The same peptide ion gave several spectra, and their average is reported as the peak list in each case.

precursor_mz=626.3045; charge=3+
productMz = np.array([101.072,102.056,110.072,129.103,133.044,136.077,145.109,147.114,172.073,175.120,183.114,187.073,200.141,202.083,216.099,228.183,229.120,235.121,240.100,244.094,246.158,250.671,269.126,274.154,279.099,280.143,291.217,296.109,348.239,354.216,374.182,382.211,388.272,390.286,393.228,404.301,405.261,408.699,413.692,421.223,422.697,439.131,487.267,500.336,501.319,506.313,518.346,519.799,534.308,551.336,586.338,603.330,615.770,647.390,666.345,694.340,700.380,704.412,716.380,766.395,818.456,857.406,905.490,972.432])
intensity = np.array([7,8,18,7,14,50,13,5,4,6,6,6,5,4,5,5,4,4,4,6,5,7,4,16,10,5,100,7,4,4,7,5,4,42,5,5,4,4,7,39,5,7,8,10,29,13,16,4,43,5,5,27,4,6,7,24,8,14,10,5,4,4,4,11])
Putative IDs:
#1 [iTRAQ4plex]-EFIC[Carbamidomethyl]YDSNGEQVK[iTRAQ4plex], 99%
Calculated monoisotopic mass: 1875.8916 Da; Explained intensity: 70%; Cleavages seen: 12 of 12
Marked peaks:
291.217: y1
390.286: y2
518.346: y3
647.390: y4
704.412: y5
818.456: y6
905.490: y7
274.154: b1
421.223: b2
534.308: b3
694.340: b4
857.406: b5
972.432: b6
500.336: y3-H2O
501.319: y3-NH3
246.158: a1
393.228: a2
506.313: a3
666.345: a4
172.073: internal NG
187.073: internal GE
202.083: internal SN
279.099: internal YD
439.131: internal C[Carbamidomethyl]YD
101.072: Q immonium
102.056: E immonium
133.044: C(cam) immonium
136.077: Y immonium
145.109: intact tag

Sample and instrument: The biological material was derived from Plasmodium falciparum. The experiment used HCD for fragmentation.